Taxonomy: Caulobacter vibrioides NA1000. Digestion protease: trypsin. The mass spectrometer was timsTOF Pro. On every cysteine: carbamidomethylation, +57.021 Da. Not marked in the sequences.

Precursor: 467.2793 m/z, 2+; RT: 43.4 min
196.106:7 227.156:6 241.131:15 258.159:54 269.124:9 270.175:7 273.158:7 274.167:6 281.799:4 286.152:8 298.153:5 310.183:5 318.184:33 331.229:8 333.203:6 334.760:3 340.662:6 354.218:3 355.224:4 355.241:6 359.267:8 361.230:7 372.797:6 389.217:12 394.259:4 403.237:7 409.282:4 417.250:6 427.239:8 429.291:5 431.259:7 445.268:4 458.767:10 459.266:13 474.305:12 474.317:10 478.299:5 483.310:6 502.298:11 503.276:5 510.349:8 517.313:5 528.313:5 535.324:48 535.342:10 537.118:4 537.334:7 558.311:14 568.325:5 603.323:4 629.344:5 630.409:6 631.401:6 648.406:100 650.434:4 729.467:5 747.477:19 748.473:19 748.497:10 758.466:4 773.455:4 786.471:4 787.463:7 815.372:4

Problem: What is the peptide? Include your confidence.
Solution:
* WVLGFLAK - 99%

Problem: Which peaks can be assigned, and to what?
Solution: {"a2": 258.159, "b2": 286.152, "y3": 331.229, "int(GFLA)": 389.217, "int(VLGF)": 417.250, "p-17^2+": 458.767, "y4": 478.299, "y5": 535.324, "b5": 603.323, "y6": 648.406, "y7": 747.477, "b7": 787.463}

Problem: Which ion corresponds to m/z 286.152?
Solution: That's b2 at m/z 286.152, in other words the first 2 residues (WV), charge 1+.

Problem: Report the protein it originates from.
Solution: TadB-related pilus assembly protein CpaG (cpaG, A0A0H3CC65), residues 137 to 144.